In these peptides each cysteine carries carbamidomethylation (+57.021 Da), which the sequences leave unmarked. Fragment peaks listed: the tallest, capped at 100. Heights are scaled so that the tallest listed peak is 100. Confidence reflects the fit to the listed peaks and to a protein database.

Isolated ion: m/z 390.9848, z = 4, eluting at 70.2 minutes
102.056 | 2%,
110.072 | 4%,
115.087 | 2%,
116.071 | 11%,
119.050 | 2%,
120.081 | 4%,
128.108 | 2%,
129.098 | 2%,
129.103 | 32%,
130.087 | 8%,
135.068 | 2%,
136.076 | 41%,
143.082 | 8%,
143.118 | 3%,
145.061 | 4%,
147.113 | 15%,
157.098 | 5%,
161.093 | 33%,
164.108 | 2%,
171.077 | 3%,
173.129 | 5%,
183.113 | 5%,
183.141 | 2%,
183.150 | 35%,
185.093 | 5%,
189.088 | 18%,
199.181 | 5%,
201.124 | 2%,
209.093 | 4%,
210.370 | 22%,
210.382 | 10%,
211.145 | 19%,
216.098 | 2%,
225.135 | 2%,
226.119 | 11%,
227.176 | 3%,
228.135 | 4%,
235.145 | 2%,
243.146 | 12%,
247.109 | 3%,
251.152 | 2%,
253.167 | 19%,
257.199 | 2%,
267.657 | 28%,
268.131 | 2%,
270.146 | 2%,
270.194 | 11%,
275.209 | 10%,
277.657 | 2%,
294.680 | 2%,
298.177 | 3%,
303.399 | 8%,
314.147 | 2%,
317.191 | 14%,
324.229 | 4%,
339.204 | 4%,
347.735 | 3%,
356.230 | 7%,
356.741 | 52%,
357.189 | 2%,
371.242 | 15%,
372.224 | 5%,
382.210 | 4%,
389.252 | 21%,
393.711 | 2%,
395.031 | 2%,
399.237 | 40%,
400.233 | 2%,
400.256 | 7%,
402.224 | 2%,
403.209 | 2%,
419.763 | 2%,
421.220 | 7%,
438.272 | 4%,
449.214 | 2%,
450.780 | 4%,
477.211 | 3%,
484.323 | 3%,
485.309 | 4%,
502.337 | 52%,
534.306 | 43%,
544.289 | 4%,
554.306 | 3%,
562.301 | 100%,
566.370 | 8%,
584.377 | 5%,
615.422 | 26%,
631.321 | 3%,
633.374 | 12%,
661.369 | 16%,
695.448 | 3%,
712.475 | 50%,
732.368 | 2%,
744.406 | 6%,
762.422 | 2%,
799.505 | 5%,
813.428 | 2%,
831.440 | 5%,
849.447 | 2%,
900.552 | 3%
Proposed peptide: LREYVTSPIINKK [firm, 99%]
Molecular formula: C71H121N19O20
Error: +4.2 ppm
Intensity explained: 79%
Source protein: ATP synthase subunit O, mitochondrial (ATPsynO, Q24439)
Organism: Drosophila melanogaster
Neutral mass: 1559.910 Da
Explained peaks:
b4: 562.30
y4: 502.34
y6^2: 356.74
y6: 712.48
a4: 534.31
Imm-Y: 136.08
b3: 399.24
int PI-CO: 183.15
int TS-CO: 161.09
y1-H2O: 129.10
y5: 615.42
y3: 389.25
int PI: 211.15
b2-NH3: 253.17
int TS: 189.09
b5: 661.37
a3: 371.24
y1: 147.11
a5: 633.37
int NK: 243.15
b2: 270.19
y2: 275.21
y1-NH3: 130.09
int PIINK: 566.37
y7^2: 400.26
int INK: 356.23
b6-H2O: 744.41
y3-NH3: 372.22
int II-CO: 199.18
int SP-CO: 157.10
y7: 799.51
int VT-H2O: 183.11
int SP: 185.09
b7-H2O: 831.44
int VT-CO: 173.13
y4-NH3: 485.31
int PII: 324.23
b3-NH3: 382.21
b4-H2O: 544.29
y8^2: 450.78
int PIIN: 438.27
int IN: 228.14
int SPI: 298.18
y4-H2O: 484.32
y8: 900.55
int TS-H2O: 171.08
y6-NH3: 695.45
int II: 227.18
b7: 849.45
Imm-E: 102.06
y2-H2O: 257.20
b6: 762.42
int VT: 201.12
int REY: 449.21

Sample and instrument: Sample species: Drosophila melanogaster. Proteins were proteolysed with trypsin. Fragmentation mode: HCD.